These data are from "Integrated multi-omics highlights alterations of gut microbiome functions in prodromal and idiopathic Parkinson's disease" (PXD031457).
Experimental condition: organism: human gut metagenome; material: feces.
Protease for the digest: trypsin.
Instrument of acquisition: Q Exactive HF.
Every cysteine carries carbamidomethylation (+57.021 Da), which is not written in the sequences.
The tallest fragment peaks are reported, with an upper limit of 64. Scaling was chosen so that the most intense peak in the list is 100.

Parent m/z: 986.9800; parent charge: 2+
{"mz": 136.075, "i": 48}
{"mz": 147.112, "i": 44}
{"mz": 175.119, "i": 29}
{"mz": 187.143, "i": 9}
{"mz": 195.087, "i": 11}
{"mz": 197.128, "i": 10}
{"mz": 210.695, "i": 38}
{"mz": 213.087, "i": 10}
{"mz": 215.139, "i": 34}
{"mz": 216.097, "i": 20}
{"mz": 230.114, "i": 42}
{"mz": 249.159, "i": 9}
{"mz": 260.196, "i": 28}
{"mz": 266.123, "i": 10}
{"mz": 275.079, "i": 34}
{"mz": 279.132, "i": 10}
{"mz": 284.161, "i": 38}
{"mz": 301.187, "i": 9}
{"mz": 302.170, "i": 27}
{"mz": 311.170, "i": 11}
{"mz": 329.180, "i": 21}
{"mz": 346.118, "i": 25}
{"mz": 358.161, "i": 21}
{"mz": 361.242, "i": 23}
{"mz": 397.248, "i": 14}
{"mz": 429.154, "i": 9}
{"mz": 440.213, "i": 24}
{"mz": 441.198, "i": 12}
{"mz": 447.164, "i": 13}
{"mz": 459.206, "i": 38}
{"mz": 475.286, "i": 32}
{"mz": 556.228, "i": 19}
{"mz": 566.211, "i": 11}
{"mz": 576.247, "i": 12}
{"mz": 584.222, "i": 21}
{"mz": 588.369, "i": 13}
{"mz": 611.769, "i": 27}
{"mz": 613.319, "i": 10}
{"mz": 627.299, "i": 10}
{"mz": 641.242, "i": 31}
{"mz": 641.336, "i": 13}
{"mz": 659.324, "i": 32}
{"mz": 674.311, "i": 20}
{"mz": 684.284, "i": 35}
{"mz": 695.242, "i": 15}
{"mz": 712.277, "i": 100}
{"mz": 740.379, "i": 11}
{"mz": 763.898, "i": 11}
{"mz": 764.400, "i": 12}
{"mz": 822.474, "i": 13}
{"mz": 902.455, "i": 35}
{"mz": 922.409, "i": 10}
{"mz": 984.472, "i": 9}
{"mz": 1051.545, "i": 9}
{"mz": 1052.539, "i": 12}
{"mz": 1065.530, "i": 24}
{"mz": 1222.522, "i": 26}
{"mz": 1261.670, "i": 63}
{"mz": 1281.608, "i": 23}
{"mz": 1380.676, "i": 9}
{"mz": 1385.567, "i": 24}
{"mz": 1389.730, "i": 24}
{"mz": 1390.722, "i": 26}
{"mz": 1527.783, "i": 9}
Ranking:
#1 NCATHGAPLGGDAYINTIK | very high
Molecular formula: C84H133N25O28S
Monoisotopic mass: 1971.9473 Da
Error: -0.9 ppm
Bond coverage: 14 of 18
Residues the ladder does not order: N1-C2, P8-L9, G10-D12
Peak assignments:
{"mz": 136.075, "i": 48} immonium Y
{"mz": 147.112, "i": 44} y1
{"mz": 175.119, "i": 29} none
{"mz": 187.143, "i": 9} internal TI-28
{"mz": 195.087, "i": 11} internal HG
{"mz": 197.128, "i": 10} internal TI-18
{"mz": 210.695, "i": 38} none
{"mz": 213.087, "i": 10} none
{"mz": 215.139, "i": 34} internal TI
{"mz": 216.097, "i": 20} internal NT
{"mz": 230.114, "i": 42} none
{"mz": 249.159, "i": 9} none
{"mz": 260.196, "i": 28} y2
{"mz": 266.123, "i": 10} internal HGA
{"mz": 275.079, "i": 34} b2
{"mz": 279.132, "i": 10} none
{"mz": 284.161, "i": 38} none
{"mz": 301.187, "i": 9} none
{"mz": 302.170, "i": 27} none
{"mz": 311.170, "i": 11} internal INT-18
{"mz": 329.180, "i": 21} internal INT
{"mz": 346.118, "i": 25} b3
{"mz": 358.161, "i": 21} none
{"mz": 361.242, "i": 23} y3
{"mz": 397.248, "i": 14} none
{"mz": 429.154, "i": 9} b4-18
{"mz": 440.213, "i": 24} internal PLGGD
{"mz": 441.198, "i": 12} none
{"mz": 447.164, "i": 13} b4
{"mz": 459.206, "i": 38} none
{"mz": 475.286, "i": 32} y4
{"mz": 556.228, "i": 19} a5
{"mz": 566.211, "i": 11} b5-18
{"mz": 576.247, "i": 12} b12^2
{"mz": 584.222, "i": 21} b5
{"mz": 588.369, "i": 13} y5
{"mz": 611.769, "i": 27} b13^2
{"mz": 613.319, "i": 10} none
{"mz": 627.299, "i": 10} none
{"mz": 641.242, "i": 31} b6
{"mz": 641.336, "i": 13} none
{"mz": 659.324, "i": 32} none
{"mz": 674.311, "i": 20} none
{"mz": 684.284, "i": 35} b14-18^2
{"mz": 695.242, "i": 15} none
{"mz": 712.277, "i": 100} b7
{"mz": 740.379, "i": 11} none
{"mz": 763.898, "i": 11} y15^2
{"mz": 764.400, "i": 12} y15^2 isotope
{"mz": 822.474, "i": 13} y7
{"mz": 902.455, "i": 35} none
{"mz": 922.409, "i": 10} b9
{"mz": 984.472, "i": 9} none
{"mz": 1051.545, "i": 9} y10
{"mz": 1052.539, "i": 12} y10 isotope
{"mz": 1065.530, "i": 24} none
{"mz": 1222.522, "i": 26} b13
{"mz": 1261.670, "i": 63} y12
{"mz": 1281.608, "i": 23} none
{"mz": 1380.676, "i": 9} none
{"mz": 1385.567, "i": 24} none
{"mz": 1389.730, "i": 24} y14
{"mz": 1390.722, "i": 26} y14 isotope
{"mz": 1527.783, "i": 9} none